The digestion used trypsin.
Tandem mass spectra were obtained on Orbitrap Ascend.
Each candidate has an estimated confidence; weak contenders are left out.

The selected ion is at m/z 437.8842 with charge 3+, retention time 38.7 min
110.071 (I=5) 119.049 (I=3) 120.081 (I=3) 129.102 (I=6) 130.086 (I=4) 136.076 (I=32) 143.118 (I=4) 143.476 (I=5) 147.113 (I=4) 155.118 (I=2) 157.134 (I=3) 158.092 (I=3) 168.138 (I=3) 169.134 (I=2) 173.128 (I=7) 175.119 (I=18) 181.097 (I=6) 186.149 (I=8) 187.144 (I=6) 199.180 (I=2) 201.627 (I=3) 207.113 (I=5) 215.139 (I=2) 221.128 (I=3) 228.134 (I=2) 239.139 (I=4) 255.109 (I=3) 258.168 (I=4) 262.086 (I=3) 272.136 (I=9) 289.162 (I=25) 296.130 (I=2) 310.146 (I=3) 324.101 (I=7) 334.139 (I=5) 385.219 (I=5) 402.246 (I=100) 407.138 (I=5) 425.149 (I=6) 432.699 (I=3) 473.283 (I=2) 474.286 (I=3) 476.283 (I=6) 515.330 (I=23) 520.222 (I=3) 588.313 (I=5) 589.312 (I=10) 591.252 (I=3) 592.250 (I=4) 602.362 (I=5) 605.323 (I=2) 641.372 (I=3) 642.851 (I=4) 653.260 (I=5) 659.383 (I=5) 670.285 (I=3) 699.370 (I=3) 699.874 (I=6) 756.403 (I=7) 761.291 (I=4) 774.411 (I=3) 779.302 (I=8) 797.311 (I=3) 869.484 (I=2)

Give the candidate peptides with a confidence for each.
YC(+57.02)TLN(+0.98)GSILNR (very strong)

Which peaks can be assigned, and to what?
136.08 (imm(Y)); 158.09 (y1-NH3); 175.12 (y1); 187.14 (internal TL-CO); 201.63 (y3²⁺); 215.14 (internal TL); 228.13 (internal LN); 258.17 (y4²⁺); 262.09 (internal C(+57.02)T); 272.14 (y2-NH3); 289.16 (y2); 324.10 (b2); 385.22 (y3-NH3); 402.25 (y3); 407.14 (b3-H2O); 425.15 (b3); 515.33 (y4); 520.22 (b4-H2O); 602.36 (y5); 641.37 (y6-H2O); 653.26 (b5); 659.38 (y6); 756.40 (y7-H2O); 774.41 (y7); 779.30 (b7-H2O); 797.31 (b7); 869.48 (y8-H2O)

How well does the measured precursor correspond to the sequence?
m/z calculated: 437.8836. Resulting error: +1.4 ppm.

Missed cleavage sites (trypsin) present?
The peptide contains none.

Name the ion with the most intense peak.
The peak at m/z 402.246 is the ion y3, which here means the last 3 residues (LNR), charge 1+.

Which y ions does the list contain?
y1, y2, y3, y4, y5, y6 and y7.